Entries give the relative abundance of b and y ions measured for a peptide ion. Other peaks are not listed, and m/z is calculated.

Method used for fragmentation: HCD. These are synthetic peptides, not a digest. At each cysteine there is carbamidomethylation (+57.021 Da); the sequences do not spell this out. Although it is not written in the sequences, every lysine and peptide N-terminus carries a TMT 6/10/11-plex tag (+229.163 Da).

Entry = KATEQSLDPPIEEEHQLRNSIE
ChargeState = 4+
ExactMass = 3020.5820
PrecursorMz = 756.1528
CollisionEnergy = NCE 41
Peak m/z, RA, ion
148.060, 300, y1
261.145, 100, y2
294.218, 200, b1++
329.736, 100, b2++
380.260, 400, b3++
444.781, 1500, b4++
498.765, 200, y8++
508.811, 2100, b5++
552.327, 3301, b6++
587.428, 300, b1
608.869, 800, b7++
618.321, 400, y5
666.382, 10000, b8++
714.909, 800, b9++
731.405, 900, y6
797.397, 200, y13++
845.923, 300, y14++
859.463, 1000, y7
888.555, 200, b4
996.522, 700, y8
1016.614, 100, b5
1103.646, 200, b6
1125.565, 300, y9
1254.607, 300, y10
1331.757, 600, b8
1383.650, 300, y11
1593.787, 100, y13
$$$$

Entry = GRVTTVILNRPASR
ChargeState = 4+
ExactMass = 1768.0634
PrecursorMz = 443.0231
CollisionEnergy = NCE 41
Peak m/z, RA, ion
175.119, 8799, y1
215.624, 1000, y4++
222.150, 2700, b2++
262.151, 1000, y2
287.192, 500, b1
293.675, 600, y5++
322.208, 200, b4++
333.188, 2200, y3
350.696, 500, y6++
372.732, 2100, b5++
407.238, 2600, y7++
422.266, 5601, b6++
430.241, 10000, y4
442.933, 5498, y12+++
447.284, 700, b10+++
463.780, 3899, y8++
478.808, 4800, b7++
503.314, 200, b12+++
513.314, 2700, y9++
532.325, 800, b13+++
535.350, 1300, b8++
563.838, 2100, y10++
586.342, 4800, y5
592.372, 1300, b9++
614.362, 1600, y11++
663.896, 500, y12++
744.457, 400, b5
813.469, 200, y7
843.525, 900, b6
956.609, 400, b7
$$$$

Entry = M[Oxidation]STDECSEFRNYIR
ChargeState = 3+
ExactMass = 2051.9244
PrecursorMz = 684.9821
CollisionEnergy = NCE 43
Peak m/z, RA, ion
175.119, 10000, y1
226.137, 200, y3++
288.203, 1100, y2
361.209, 300, y5++
377.206, 400, b1
434.743, 2800, y6++
451.266, 1100, y3
464.238, 200, b2
499.264, 400, y7++
542.780, 500, y8++
565.309, 2200, y4
622.796, 1500, y9++
680.312, 700, b4
687.317, 3101, y10++
744.830, 800, y11++
795.354, 1300, y12++
838.870, 800, y13++
868.479, 200, y6
$$$$

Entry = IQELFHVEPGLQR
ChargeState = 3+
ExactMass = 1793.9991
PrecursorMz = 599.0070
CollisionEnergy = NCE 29
Peak m/z, RA, ion
175.119, 700, y1
285.672, 300, y5++
343.254, 200, b1
468.257, 3799, y8++
471.313, 300, b2
473.283, 300, y4
499.287, 10000, b6++
541.791, 600, y9++
548.821, 3701, b7++
570.336, 7500, y5
598.333, 2600, y10++
600.355, 2000, b3
613.343, 6401, b8++
661.869, 200, b9++
690.380, 600, b10++
699.378, 5698, y6
713.440, 2900, b4
746.922, 400, b11++
798.447, 5298, y7
810.951, 600, b12++
860.508, 6401, b5
935.506, 1200, y8
997.567, 300, b6
1082.574, 300, y9
1225.678, 200, b8
$$$$

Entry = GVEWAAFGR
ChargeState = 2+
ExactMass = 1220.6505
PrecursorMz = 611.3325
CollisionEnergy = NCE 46
Peak m/z, RA, ion
175.119, 4800, y1
232.140, 1600, y2
287.192, 3799, b1
379.209, 1100, y3
386.260, 3201, b2
450.246, 1000, y4
515.303, 10000, b3
521.283, 1000, y5
701.382, 5601, b4
707.362, 2100, y6
772.419, 3999, b5
836.405, 500, y7
843.456, 1000, b6
935.473, 200, y8
$$$$

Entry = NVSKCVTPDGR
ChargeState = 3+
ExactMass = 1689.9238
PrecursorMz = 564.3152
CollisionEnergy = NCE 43
Peak m/z, RA, ion
175.119, 2600, y1
232.140, 10000, y2
344.213, 1300, b1
443.282, 700, b2
444.220, 600, y4
444.289, 1200, b4++
524.305, 1801, b5++
530.314, 400, b3
573.839, 1500, b6++
624.363, 1400, b7++
674.366, 400, y10++
730.403, 2000, b9++
758.913, 500, b10++
804.367, 400, y7
$$$$

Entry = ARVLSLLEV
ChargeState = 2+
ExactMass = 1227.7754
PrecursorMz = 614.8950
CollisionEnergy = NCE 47
Peak m/z, RA, ion
118.086, 2500, y1
301.207, 700, b1
335.234, 1801, b4++
378.750, 10000, b5++
435.292, 4099, b6++
457.308, 2400, b2
491.834, 1200, b7++
556.377, 1200, b3
669.461, 1200, b4
756.493, 5200, b5
869.577, 3201, b6
$$$$

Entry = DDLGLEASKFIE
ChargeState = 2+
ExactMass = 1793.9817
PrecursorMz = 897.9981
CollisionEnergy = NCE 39
Peak m/z, RA, ion
345.197, 4299, b1
460.224, 10000, b2
573.308, 1500, b3
630.330, 2600, b4
694.395, 1600, b9++
743.414, 1500, b5
765.471, 500, y4
767.930, 900, b10++
824.472, 300, b11++
852.503, 600, y5
872.456, 1899, b6
923.540, 700, y6
943.493, 900, b7
1030.525, 500, b8
1052.583, 300, y7
1165.667, 100, y8
1222.688, 300, y9
1335.772, 200, y10
$$$$

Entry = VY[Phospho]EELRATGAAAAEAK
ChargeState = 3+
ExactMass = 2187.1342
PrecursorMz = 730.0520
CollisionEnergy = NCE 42
Peak m/z, RA, ion
329.239, 5698, b1
376.276, 10000, y1
447.313, 8901, y2
550.273, 2900, b6++
572.268, 2100, b2
576.355, 3701, y3
623.359, 1000, y11++
636.315, 400, b8++
647.393, 4399, y4
664.826, 900, b9++
679.901, 4600, y12++
700.345, 1700, b10++
701.311, 3000, b3
718.430, 3999, y5
735.863, 1899, b11++
744.423, 1200, y13++
771.382, 1500, b12++
789.467, 2700, y6
806.900, 1300, b13++
808.944, 400, y14++
830.353, 6802, b4
860.504, 800, y7
871.422, 1899, b14++
906.940, 600, b15++
917.525, 2200, y8
930.459, 600, y15++
943.438, 2100, b5
1018.573, 1300, y9
1089.610, 1600, y10
1470.719, 300, b11
$$$$

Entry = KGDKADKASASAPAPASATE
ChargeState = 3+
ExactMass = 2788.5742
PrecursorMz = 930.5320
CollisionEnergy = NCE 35
Peak m/z, RA, ion
148.060, 1906, y1
249.108, 6192, y2
320.145, 476, y3
380.242, 953, b3++
407.177, 476, y4
575.267, 6430, y6
587.428, 953, b1
646.304, 238, y7
651.903, 5477, b6++
743.357, 1429, y8
759.477, 3573, b3
830.532, 1190, b7++
866.050, 1429, b8++
909.566, 1190, b9++
945.085, 2381, b10++
988.601, 4523, b11++
1024.120, 10000, b12++
1072.646, 2144, b13++
1108.164, 10000, b14++
1192.209, 953, b16++
1235.725, 714, b17++
1271.244, 238, b18++
1302.798, 1190, b6
$$$$